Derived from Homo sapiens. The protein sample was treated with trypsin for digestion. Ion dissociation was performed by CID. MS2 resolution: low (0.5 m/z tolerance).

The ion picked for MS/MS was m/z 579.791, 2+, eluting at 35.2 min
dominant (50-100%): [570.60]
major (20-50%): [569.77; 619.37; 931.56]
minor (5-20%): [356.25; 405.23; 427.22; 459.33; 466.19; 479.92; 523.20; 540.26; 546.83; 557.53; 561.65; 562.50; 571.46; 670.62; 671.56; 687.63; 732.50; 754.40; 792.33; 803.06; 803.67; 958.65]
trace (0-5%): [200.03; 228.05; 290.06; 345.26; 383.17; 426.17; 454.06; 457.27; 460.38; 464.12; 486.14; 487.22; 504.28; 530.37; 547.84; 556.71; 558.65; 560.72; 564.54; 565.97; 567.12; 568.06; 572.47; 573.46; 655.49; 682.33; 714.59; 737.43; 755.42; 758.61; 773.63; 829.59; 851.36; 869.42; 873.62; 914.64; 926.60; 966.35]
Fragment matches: 228.05 = b2; 290.06 = y2; 356.25 = b3; 405.23 = y3; 427.22 = b4; 466.19 = y8++; 487.22 = y4-NH3; 504.28 = y4; 540.26 = b5; 570.60 = precursor-H2O++; 619.37 = y5; 655.49 = b6; 732.50 = y6; 737.43 = b7-NH3; 754.40 = b7; 755.42 = b7 13C; 803.67 = y7; 869.42 = b8; 931.56 = y8
Peptide: NLQALDVDDR [99%]
Modified residues: none | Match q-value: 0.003 | Protein match: Ankyrin repeat domain-containing protein 55 (ANKRD55, Q3KP44) | Protein's organism: Homo sapiens | Observed mass: 1157.567 Da | Residues whose order the peaks leave open: N1-L2, D9-R10